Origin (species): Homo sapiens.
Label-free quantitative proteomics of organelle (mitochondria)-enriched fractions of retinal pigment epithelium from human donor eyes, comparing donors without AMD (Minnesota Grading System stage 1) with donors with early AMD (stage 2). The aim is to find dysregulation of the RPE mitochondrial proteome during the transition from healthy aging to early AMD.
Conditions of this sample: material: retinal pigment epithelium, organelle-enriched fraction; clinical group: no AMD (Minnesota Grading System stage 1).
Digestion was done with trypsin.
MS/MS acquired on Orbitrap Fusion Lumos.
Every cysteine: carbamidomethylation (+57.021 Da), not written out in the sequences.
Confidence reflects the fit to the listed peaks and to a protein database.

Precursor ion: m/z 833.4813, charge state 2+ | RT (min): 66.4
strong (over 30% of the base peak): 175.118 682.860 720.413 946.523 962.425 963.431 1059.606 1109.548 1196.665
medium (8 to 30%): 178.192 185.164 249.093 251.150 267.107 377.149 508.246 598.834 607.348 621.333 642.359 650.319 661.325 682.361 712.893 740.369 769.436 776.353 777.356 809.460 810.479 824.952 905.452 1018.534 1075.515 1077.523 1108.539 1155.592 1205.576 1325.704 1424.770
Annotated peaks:
ion	m/z
y1	175.118
y9++	598.834
b5	607.348
y11++	712.893
y12++	769.436
y6	809.460
y7	946.523
y8	1059.606
y9	1196.665
y10	1325.704
y11	1424.770
Matches:
  KLVEHLHNFILFR (confidence 99%)
Modifications: none
Calculated monoisotopic mass: 1664.9515 Da
Error: -2.1 ppm
Explained intensity: 39%
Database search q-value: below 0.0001
Another precursor seems to contribute: LVTM[Oxidation]QIWDTAGQER [z=2] - y6 661.325, y7 776.353, y8 962.425, y9 1075.515